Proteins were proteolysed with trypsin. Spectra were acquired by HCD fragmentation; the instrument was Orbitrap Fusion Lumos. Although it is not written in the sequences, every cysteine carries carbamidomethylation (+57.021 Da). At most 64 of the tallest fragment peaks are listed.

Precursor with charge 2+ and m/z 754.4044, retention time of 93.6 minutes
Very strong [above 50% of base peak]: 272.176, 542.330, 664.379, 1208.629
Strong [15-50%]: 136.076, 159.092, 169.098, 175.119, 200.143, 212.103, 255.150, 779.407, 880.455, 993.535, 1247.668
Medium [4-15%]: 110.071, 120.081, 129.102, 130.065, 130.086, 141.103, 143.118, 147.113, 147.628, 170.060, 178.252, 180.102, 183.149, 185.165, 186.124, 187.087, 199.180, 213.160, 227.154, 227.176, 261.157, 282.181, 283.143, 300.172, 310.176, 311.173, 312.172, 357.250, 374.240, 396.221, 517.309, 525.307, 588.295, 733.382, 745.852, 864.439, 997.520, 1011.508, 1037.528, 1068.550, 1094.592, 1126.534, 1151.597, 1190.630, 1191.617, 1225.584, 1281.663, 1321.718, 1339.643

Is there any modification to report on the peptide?
Yes, it bears deamidation on N8.

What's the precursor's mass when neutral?
By the relation M = (m/z − 1.00728) × 2, M is 1506.794 Da.

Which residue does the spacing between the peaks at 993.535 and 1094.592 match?
Peak-to-peak difference 101.057; matches threonine (T), residue mass 101.048.

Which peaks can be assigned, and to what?
1208.629 y11, 272.176 a2, 664.379 y5, 880.455 y7, 779.407 y6, 159.092 Imm-W, 175.119 y1, 993.535 y8, 1151.597 y10, 1321.718 y12, 300.172 b2, 120.081 Imm-F, 1094.592 y9, 1190.630 y11-H2O, 1191.617 y11-NH3, 517.309 y4

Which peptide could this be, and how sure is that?
WLGGTLTN(+0.98)FQTIR
Estimated probability: 0.90

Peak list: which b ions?
b2.

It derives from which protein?
Small ribosomal subunit protein uS2 (rpsB, Q2RJP3), residues 96 to 108; number of other genes with the same peptide: 1.

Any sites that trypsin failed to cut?
No missed cleavages.

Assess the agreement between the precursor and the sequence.
Error +7.4 ppm vs. calculated m/z 754.3988.